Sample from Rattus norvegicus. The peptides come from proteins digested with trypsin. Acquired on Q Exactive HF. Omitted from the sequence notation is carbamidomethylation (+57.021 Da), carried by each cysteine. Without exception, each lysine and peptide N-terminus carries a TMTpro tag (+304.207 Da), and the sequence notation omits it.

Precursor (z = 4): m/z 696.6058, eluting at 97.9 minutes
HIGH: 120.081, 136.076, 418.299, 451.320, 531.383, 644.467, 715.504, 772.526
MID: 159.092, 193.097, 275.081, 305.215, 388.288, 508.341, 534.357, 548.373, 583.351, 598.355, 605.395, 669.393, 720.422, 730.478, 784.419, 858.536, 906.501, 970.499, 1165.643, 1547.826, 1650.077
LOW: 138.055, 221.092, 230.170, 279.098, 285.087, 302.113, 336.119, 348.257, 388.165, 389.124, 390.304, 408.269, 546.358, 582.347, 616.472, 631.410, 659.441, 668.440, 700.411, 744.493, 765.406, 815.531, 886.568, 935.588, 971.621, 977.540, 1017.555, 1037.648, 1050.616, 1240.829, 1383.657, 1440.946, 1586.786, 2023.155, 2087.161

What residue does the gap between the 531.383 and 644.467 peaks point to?
Spacing 113.084 -> leucine or isoleucine (L/I), residue mass 113.084.

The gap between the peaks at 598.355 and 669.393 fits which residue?
A gap of 71.038 fits alanine (A), residue mass 71.037.

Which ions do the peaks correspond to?
451.320 (y1) | 598.355 (y2) | 669.393 (y3) | 784.419 (y4) | 970.499 (y5) | 418.299 (b1) | 531.383 (b2) | 644.467 (b3) | 715.504 (b4) | 772.526 (b5) | 935.588 (b6) | 1050.616 (b7) | 1165.643 (b8) | 1586.786 (b11) | 534.357 (y2-CH4SO) | 605.395 (y3-CH4SO) | 720.422 (y4-CH4SO) | 906.501 (y5-CH4SO) | 390.304 (a1) | 616.472 (a3) | 193.097 (GY-CO internal) | 221.092 (GY internal) | 275.081 (NC internal) | 279.098 (YD internal) | 302.113 (WD internal) | 336.119 (GYD internal) | 388.165 (CNI internal) | 389.124 (NCN internal) | 120.081 (imm. F) | 136.076 (imm. Y) | 159.092 (imm. W) | 305.215 (whole tag)

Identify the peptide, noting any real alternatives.
LLLAGYDDFNCNIWDAM[Oxidation]K - 99%

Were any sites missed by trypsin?
None were missed.